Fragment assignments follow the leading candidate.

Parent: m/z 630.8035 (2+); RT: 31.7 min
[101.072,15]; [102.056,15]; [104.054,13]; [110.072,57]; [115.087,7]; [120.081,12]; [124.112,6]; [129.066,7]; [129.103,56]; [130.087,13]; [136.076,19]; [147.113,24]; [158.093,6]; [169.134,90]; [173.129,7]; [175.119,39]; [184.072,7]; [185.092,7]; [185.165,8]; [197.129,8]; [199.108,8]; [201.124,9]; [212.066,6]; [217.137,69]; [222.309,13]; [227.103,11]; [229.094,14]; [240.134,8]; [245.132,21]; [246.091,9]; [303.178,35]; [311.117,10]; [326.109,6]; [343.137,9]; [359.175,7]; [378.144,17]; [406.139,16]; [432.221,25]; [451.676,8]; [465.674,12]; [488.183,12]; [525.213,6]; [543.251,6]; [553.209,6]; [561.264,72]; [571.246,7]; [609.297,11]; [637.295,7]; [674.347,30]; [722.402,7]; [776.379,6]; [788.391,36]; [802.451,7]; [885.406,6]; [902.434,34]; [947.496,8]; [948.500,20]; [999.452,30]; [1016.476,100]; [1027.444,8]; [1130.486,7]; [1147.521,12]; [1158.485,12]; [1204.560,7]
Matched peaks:
  175.119 y1
  303.178 y2
  432.221 y3
  561.264 y4
  674.347 y5
  788.391 y6
  902.434 y7
  1016.476 y8
  1147.521 y9
  245.132 b2
  359.175 b3
  158.093 y1-NH3
  543.251 y4-H2O
  885.406 y7-NH3
  999.452 y8-NH3
  1130.486 y9-NH3
  217.137 a2
  229.094 internal NN
  246.091 internal MN
  343.137 internal NNN
  101.072 Imm-Q
  102.056 Imm-E
  104.054 Imm-M
Best candidate: LMNNNIEEQR (0.99)
Modified residues: none | Elemental formula: C50H85N17O19S | Calculated mass: 1259.5928 Da | Mass error: -0.3 ppm | Share of listed intensity explained: 51% | Bond coverage: 9 of 9 | Order taken from the database: none

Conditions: The analysed material came from Homo sapiens. Experimental condition: material: bladder tissue; method: LC-MS/MS, Q Exactive HF. Tandem mass spectra were obtained by HCD.